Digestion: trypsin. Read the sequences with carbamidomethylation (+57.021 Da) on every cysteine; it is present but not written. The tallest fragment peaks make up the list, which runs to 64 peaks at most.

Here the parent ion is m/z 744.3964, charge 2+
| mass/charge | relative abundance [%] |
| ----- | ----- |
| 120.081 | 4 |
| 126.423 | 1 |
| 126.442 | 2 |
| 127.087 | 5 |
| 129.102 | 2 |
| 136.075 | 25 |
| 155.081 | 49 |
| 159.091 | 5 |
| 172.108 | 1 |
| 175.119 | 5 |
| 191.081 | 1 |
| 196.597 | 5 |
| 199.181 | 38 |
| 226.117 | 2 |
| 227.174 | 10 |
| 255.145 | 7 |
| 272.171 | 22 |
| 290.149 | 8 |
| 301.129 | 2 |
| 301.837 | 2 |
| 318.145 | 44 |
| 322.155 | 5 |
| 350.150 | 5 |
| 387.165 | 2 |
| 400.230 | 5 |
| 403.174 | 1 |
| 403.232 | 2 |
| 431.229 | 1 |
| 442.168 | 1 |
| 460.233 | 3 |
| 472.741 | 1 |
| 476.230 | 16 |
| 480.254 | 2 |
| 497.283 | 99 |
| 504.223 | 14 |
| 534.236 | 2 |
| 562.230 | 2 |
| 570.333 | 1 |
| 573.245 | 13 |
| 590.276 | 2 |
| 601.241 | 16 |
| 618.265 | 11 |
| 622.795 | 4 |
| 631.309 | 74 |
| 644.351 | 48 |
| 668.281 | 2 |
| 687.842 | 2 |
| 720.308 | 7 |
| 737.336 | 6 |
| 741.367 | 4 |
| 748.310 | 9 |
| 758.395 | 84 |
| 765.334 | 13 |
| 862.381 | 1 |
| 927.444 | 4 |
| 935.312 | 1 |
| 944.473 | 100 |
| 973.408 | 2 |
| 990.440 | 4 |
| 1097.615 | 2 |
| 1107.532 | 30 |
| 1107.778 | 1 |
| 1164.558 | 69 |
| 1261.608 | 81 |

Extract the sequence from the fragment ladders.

The precursor m/z of 744.3964 at charge 2+ translates to a neutral mass of 1486.778 Da.

Beginning at water plus a proton (19.018), read the y ions from the C-terminus:
y1 175.119: +156.101 = R
y2 272.171: +97.052 = P
y3 400.230: +128.059 = Q
y4 497.283: +97.053 = P
y5 644.351: +147.068 = F
y6 758.395: +114.044 = N
y7 944.473: +186.078 = W
y8 1107.532: +163.059 = Y
y9 1164.558: +57.026 = G
y10 1261.608: +97.050 = P
What remains between the final y ion and the whole peptide (MH+)? 226.18 = maybe L/I + L/I

What the steps support is <226.18>PGYWNFPQPR; they leave the rest open.

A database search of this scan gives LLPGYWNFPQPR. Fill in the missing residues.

226.18: LL, 226.168 by calculation
Peptide mass: 1486.772 Da (calculated).

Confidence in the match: 0.99
Identified fragments: y(7) (944.473); y(4) (497.283); y(6) (758.395); y(10) (1261.608); y(10)++ (631.309); y(9) (1164.558); internal PG (155.081); y(5) (644.351); internal PGY (318.145); a(2) (199.181); y(8) (1107.532); Imm-Y (136.075); y(2) (272.171); internal PGYW (504.223); internal PGYWNF (765.334); internal PGYWN (618.265); b(2) (227.174); y(2)-NH3 (255.145); y(3) (400.230); Imm-W (159.091); y(1) (175.119); internal PG-CO (127.087); internal YW (350.150); internal YW-CO (322.155); Imm-F (120.081); y(7)-NH3 (927.444); y(10)-NH3++ (622.795); y(6)-NH3 (741.367); y(4)-NH3 (480.254); internal PQ (226.117); internal WN (301.129); internal LPGY (431.229); y(7)++ (472.741)